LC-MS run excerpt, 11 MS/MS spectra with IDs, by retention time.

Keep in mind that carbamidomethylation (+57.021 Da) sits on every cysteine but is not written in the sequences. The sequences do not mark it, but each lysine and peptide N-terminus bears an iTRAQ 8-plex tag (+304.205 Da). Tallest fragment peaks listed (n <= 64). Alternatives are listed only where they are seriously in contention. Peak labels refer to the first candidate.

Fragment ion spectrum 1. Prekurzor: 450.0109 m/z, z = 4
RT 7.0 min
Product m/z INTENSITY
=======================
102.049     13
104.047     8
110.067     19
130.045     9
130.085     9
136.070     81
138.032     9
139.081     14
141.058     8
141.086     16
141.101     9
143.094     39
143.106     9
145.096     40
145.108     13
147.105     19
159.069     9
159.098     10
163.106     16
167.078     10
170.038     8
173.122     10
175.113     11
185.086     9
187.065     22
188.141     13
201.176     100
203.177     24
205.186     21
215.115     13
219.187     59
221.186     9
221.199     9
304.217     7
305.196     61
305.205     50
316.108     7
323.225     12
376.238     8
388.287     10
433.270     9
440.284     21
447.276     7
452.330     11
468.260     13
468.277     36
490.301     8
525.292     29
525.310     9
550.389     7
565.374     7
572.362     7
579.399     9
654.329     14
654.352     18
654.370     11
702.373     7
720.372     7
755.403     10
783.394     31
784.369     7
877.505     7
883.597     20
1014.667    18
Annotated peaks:
* 440.284 = a1
* 468.277 = b1
* 525.292 = b2
* 572.362 = y4^2
* 654.329 = b3
* 783.394 = b4
* 1014.667 = y3
Match: YGEEMKK
Match probability: 0.90
Species: Arachis hypogaea; Precursor neutral mass: 1796.014 Da

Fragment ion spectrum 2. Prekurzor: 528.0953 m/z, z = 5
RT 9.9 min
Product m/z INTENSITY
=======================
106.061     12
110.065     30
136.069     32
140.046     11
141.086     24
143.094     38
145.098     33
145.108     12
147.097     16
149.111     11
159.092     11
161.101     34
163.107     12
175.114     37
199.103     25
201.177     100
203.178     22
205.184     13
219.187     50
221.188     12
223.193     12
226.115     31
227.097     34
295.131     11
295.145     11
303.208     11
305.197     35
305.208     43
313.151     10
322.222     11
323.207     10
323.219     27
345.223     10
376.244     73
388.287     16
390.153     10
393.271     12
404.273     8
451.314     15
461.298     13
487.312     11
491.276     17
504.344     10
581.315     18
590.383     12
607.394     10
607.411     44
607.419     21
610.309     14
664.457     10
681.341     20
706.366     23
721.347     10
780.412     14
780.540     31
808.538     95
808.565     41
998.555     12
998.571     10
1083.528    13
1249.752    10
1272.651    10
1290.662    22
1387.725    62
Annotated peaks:
* 313.151 = int(PQS)
* 376.244 = b1
* 491.276 = y5-17^2
* 581.315 = y6^2
* 590.383 = y2-17
* 607.419 = y2
* 610.309 = y12^3
* 780.540 = a2
* 808.538 = b2
* 998.555 = y5
* 1249.752 = b6
* 1272.651 = y7-18
* 1290.662 = y7
* 1387.725 = y8
Match: AKPQSEPEYFEDKR
Match probability: 0.99
Precursor neutral mass: 2635.440 Da

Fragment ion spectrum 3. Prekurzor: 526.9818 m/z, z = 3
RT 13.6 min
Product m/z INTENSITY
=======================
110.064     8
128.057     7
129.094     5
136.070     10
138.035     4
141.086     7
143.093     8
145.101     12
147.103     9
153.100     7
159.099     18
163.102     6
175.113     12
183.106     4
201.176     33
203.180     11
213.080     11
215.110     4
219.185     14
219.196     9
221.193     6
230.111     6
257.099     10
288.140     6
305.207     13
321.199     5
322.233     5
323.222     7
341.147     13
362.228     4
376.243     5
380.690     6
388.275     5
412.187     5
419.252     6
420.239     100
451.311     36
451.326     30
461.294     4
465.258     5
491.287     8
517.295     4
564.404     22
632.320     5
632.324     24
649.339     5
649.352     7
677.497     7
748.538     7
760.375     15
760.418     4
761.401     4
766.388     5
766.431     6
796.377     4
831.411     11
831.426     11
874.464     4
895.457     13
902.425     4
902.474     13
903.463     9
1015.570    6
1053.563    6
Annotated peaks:
* 341.147 = int(PDQ)
* 420.239 = b1
* 451.311 = y1
* 517.295 = b2
* 564.404 = y2
* 632.320 = b3
* 677.497 = y3
* 748.538 = y4
* 760.375 = b4
* 831.411 = b5
Match: DPDQAALLK
Match probability: 0.99
Precursor neutral mass: 1577.924 Da

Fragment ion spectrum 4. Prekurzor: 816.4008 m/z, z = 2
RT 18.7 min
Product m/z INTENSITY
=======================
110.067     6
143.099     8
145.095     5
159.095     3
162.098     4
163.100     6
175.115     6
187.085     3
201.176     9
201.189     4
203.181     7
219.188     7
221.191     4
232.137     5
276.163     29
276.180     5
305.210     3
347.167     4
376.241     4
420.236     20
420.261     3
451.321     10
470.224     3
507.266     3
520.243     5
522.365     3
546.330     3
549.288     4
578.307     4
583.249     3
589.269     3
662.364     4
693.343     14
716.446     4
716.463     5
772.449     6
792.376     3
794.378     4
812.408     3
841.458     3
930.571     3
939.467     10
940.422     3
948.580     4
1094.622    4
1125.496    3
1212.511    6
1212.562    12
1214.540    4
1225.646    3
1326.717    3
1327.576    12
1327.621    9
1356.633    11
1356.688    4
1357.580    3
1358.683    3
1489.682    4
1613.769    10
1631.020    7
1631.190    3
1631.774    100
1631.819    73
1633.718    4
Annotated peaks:
* 159.095 = imm(W)
* 276.163 = y2
* 305.210 = intact tag
* 420.236 = b1
* 470.224 = y7^2
* 507.266 = b2
* 578.307 = b3
* 589.269 = y5-17
* 693.343 = b4
* 792.376 = y6
* 1125.496 = y9
* 1212.511 = y10
Match: DSADFWTNDTR
Match probability: 0.99
Species: Arachis hypogaea; Precursor neutral mass: 1630.787 Da

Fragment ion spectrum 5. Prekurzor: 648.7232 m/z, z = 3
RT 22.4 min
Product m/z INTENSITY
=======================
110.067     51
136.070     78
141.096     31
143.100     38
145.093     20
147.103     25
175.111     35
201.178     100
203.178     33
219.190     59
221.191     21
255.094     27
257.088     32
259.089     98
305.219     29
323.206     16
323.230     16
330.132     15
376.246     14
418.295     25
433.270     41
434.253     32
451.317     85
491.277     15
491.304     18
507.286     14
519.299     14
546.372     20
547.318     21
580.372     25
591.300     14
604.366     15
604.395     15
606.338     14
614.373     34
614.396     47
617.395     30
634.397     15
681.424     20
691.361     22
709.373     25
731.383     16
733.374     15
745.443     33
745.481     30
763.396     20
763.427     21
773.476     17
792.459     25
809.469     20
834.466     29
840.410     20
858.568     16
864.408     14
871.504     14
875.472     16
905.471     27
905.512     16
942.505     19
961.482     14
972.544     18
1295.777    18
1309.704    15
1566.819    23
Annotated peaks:
* 433.270 = b1
* 451.317 = y1
* 614.373 = y2
* 617.395 = b3
* 745.443 = b4
* 871.504 = y5
Match: QLAQLGSATGVYK
Match probability: 0.90
Precursor neutral mass: 1943.148 Da

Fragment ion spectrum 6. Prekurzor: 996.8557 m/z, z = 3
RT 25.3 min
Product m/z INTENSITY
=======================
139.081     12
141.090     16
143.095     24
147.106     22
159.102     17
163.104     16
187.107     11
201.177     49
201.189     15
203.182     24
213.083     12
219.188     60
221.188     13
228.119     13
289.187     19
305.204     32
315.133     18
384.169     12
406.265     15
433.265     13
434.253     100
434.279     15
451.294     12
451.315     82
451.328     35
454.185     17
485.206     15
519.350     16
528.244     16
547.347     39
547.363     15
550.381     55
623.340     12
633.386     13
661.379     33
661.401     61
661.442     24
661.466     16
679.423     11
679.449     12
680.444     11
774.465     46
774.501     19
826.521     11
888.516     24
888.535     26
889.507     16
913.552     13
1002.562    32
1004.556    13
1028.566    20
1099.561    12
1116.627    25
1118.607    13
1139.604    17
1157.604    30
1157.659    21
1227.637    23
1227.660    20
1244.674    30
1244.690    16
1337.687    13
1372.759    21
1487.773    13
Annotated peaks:
* 187.107 = int(SV)
* 315.133 = int(QEG)
* 406.265 = a1
* 434.253 = b1
* 451.315 = y1
* 519.350 = a2
* 547.347 = b2
* 550.381 = y2
* 633.386 = a3
* 661.379 = b3
* 679.423 = y3
* 774.465 = b4
* 888.516 = b5
* 1002.562 = b6
* 1028.566 = y6
* 1099.561 = b7-17
* 1139.604 = y7-18
* 1157.604 = y7
* 1227.637 = b8-17
* 1244.674 = b8
* 1487.773 = y11
Match: ELNLNNNQQEGSSVEDSFEVK
Match probability: 0.99
Precursor neutral mass: 2987.545 Da

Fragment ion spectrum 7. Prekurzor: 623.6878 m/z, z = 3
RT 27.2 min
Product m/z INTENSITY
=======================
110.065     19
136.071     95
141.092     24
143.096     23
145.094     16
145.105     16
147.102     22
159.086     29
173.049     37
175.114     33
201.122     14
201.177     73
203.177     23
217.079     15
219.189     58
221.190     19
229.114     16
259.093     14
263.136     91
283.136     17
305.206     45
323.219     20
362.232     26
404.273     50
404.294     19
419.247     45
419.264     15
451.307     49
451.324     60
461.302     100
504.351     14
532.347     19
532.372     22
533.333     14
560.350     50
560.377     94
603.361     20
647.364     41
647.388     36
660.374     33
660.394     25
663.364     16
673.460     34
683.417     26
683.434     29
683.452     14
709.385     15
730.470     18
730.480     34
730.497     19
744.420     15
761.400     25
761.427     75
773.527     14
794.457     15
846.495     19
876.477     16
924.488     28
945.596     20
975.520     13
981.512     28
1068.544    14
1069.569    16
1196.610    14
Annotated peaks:
* 461.302 = b2
* 560.377 = b3
* 603.361 = y5
* 660.374 = y6
* 673.460 = b4
* 730.480 = b5
* 761.427 = y7
* 924.488 = y8
* 981.512 = y9
* 1068.544 = y10
* 1196.610 = y12
Match: VGVLGASGYTGSEVLR
Match probability: 0.99
Precursor neutral mass: 1868.042 Da

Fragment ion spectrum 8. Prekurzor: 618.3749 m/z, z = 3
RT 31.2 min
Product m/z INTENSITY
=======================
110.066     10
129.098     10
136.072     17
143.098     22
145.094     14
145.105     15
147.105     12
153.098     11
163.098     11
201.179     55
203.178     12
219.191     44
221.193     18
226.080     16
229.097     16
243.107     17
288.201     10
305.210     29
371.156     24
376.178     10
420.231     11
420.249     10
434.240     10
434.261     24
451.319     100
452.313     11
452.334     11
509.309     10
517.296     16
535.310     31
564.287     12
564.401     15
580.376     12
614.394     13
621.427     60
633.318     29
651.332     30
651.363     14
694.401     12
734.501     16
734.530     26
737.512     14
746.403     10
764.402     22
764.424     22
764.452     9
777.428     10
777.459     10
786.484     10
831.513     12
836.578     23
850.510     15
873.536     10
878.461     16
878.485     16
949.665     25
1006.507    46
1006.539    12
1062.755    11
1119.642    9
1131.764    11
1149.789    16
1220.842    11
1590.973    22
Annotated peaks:
* 305.210 = intact tag
* 420.231 = b1
* 451.319 = y1
* 564.287 = b3
* 564.401 = y2
* 621.427 = y3
* 633.318 = b4-18
* 651.332 = b4
* 734.501 = y4
* 746.403 = b5-18
* 764.402 = b5
* 878.461 = b6
* 1006.507 = b7
Match: DGSSINQLLGIK
Match probability: 0.99
Precursor neutral mass: 1852.103 Da

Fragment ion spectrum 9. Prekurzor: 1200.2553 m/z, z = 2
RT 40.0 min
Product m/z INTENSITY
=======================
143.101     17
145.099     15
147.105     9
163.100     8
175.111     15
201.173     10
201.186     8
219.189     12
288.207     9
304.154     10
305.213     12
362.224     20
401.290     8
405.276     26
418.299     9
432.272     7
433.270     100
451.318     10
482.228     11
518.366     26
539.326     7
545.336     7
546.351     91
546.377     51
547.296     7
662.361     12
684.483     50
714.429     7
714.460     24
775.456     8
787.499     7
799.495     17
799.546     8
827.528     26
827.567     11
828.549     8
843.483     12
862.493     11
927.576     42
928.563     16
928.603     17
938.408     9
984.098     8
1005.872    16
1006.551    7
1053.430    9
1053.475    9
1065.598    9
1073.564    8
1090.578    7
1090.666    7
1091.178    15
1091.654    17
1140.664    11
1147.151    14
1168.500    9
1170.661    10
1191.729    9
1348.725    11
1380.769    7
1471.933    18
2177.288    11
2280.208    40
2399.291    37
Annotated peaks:
* 288.207 = y2
* 305.213 = intact tag
* 401.290 = y3
* 405.276 = a2
* 433.270 = b2
* 518.366 = a3
* 546.351 = b3
* 684.483 = y6
* 799.495 = y7
* 827.528 = b6
* 928.563 = y8
* 984.098 = y15^2
* 1191.729 = prec-17^2
* 1471.933 = b9
Match: GAIPALPKDEDVLALIR
Match probability: 0.99
Precursor neutral mass: 2398.496 Da

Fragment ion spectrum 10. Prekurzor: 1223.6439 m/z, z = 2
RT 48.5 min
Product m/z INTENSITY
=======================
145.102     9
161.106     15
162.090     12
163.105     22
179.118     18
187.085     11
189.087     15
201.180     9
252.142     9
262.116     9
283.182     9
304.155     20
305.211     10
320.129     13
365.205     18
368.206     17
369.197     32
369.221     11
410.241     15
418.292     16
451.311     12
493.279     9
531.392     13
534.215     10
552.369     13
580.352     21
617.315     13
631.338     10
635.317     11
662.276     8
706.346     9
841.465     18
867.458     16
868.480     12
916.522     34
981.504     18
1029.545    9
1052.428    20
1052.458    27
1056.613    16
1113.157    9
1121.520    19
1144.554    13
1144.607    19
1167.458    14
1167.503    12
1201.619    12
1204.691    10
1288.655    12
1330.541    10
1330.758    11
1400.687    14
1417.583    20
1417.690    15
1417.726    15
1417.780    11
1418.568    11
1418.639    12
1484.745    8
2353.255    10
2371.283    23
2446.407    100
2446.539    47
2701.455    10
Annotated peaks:
* 305.211 = intact tag
* 320.129 = y3-17
* 635.317 = y6
* 706.346 = y7
* 867.458 = b5
* 981.504 = b6
* 1144.554 = b7
Match: STCTINYGSELPLAQGINFG
Match probability: 0.90
Precursor neutral mass: 2445.273 Da

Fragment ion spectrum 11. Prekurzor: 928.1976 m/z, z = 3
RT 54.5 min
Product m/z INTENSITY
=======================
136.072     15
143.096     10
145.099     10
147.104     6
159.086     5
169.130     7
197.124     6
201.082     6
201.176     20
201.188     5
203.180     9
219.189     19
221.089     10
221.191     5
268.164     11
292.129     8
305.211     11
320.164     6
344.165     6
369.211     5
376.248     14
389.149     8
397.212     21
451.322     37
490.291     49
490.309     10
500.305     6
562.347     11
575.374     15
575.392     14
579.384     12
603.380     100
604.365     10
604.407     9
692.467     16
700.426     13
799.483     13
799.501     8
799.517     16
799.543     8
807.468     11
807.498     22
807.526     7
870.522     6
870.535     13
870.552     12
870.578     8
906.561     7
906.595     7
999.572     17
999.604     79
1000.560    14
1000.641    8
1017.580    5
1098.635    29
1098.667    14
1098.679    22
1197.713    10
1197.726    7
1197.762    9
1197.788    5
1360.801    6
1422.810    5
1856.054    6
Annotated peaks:
* 292.129 = int(YGA)
* 320.164 = int(VYG)
* 376.248 = b1
* 389.149 = int(MEQ)
* 397.212 = int(PVAE)
* 451.322 = y1
* 490.291 = b2
* 562.347 = y2-17
* 575.374 = a3
* 579.384 = y2
* 603.380 = b3
* 692.467 = y3
* 700.426 = b4
* 799.501 = b5
* 807.498 = y4
* 870.535 = b6
* 906.561 = y5
* 999.572 = b7
* 1017.580 = y6-17
* 1098.635 = b8
* 1197.713 = b9
* 1360.801 = b10
Match: ANIPVAEVVYGAMEQVDLQK
Match probability: 0.99
Precursor neutral mass: 2781.571 Da

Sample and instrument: organism=Arachis hypogaea. Sample conditions: run type: fraction series; material: shell; extract: high-pH reversed-phase peptide fraction; itraq channels: mixed treatment conditions. Proteins were proteolysed with trypsin. The instrument used was TripleTOF 5600.